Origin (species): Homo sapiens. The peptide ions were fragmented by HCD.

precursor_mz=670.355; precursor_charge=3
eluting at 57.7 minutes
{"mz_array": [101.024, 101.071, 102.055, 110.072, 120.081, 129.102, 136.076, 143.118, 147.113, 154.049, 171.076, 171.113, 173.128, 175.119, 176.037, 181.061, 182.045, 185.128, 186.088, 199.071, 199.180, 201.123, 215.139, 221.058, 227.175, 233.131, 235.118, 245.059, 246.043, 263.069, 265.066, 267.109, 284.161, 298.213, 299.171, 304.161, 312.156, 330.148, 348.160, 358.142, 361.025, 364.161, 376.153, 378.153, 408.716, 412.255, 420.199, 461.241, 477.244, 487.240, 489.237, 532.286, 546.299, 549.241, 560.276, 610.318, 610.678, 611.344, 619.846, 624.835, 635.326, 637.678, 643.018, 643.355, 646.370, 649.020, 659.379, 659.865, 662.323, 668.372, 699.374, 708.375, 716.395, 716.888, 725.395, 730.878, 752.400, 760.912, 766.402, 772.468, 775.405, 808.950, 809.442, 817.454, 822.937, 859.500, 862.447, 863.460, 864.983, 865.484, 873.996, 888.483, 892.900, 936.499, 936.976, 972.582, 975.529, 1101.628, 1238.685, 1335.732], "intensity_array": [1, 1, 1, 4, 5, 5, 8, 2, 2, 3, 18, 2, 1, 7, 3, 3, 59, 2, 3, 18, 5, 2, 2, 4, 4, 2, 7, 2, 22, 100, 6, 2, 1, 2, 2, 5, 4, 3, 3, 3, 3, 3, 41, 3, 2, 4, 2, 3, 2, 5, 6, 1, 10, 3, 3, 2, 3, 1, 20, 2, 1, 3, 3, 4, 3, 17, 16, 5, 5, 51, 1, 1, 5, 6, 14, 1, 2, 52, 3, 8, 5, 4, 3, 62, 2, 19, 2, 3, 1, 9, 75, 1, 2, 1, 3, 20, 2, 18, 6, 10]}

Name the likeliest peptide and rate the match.
DM[+15.9949]LLANPHELSLLKERN
ID confidence: 99%
Lower-ranked matches: none close

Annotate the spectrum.
263.069 (b2); 873.996 (y15++); 817.454 (y14++); 760.912 (y13++); 668.372 (y11++); 376.153 (b3); 619.846 (y10++); 972.582 (y8); 859.500 (y7); 199.071 (b2-CH4SO); 1101.628 (y9); 649.020 (p-CH4SO+++); 659.379 (y5); 725.395 (y12++); 546.299 (y4); 1335.732 (y11); 865.484 (y15-NH3++); 772.468 (y6); 235.118 (internal PH); 489.237 (b4); 1238.685 (y10); 199.180 (internal LL-CO); 659.865 (y11-NH3++); 716.395 (y12-H2O++); 110.072 (imm(H)); 312.156 (b3-CH4SO); 227.175 (internal LL); 412.255 (internal LLAN); 348.160 (a3); 186.088 (internal AN); 358.142 (b3-H2O); 364.161 (internal PHE); 560.276 (b5); 461.241 (a4); 420.199 (internal ANPH); 752.400 (y13-NH3++); 477.244 (internal PHEL); 298.213 (internal LLA); 299.171 (internal LAN); 267.109 (internal HE); 185.128 (internal LA); 610.318 (b6-CH4SO); 245.059 (b2-H2O); 201.123 (internal LS); 173.128 (internal LS-CO); 864.983 (y15-H2O++); 102.055 (imm(E))

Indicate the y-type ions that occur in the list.
y4, y5, y6, y7, y8, y9, y10, y11, y12, y13, y14 and y15.

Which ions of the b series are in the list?
b2, b3, b4 and b5.

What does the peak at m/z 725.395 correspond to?
At m/z 725.395: y12++, corresponding to the last 12 residues (NPHELSLLKERN), charge 2+.